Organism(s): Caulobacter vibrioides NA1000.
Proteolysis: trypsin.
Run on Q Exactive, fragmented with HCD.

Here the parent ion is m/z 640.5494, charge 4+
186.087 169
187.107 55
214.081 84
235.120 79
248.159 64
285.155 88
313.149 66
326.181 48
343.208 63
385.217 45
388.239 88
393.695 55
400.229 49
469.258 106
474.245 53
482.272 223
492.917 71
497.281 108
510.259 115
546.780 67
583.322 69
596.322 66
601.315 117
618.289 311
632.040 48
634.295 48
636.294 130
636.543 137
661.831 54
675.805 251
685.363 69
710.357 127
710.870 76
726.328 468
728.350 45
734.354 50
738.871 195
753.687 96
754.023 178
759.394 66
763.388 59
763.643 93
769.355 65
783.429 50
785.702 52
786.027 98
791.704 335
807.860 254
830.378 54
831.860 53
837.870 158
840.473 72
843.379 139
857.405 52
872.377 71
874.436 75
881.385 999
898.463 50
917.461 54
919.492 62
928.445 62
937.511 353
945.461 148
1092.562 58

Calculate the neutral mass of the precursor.
The neutral mass is 2558.168 Da, from (m/z − 1.00728) × 4.

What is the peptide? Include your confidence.
#1 WNNRVGFAYTDTDRENYNPAR, probability 99%

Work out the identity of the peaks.
| m/z | ion |
|---|---|
| 343.208 | y(3) |
| 734.354 | y(6) |
| 510.259 | y(8)^2+ |
| 618.289 | y(10)^2+ |
| 675.805 | y(11)^2+ |
| 726.328 | y(12)^2+ |
| 807.860 | y(13)^2+ |
| 843.379 | y(14)^2+ |
| 753.687 | y(19)^3+ |
| 791.704 | y(20)^3+ |
| 874.436 | b(7) |
| 945.461 | b(8) |
| 326.181 | y(3)-NH3 |
| 857.405 | b(7)-NH3 |
| 928.445 | b(8)-NH3 |
| 636.294 | precursor-NH3^4+ |
| 636.543 | precursor-NH3^4+ iso1 |
| 754.023 | y(19)^3+ iso1 |

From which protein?
Vitamin B12 receptor (CCNA_01826, A0A0H3C7I0), residues 291 to 311.

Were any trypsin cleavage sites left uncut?
2, after R4 and R14.

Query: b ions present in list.
b7 and b8.

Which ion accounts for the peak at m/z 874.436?
The ion at m/z 874.436 is b(7), corresponding to the first 7 residues (WNNRVGF), charge 1+.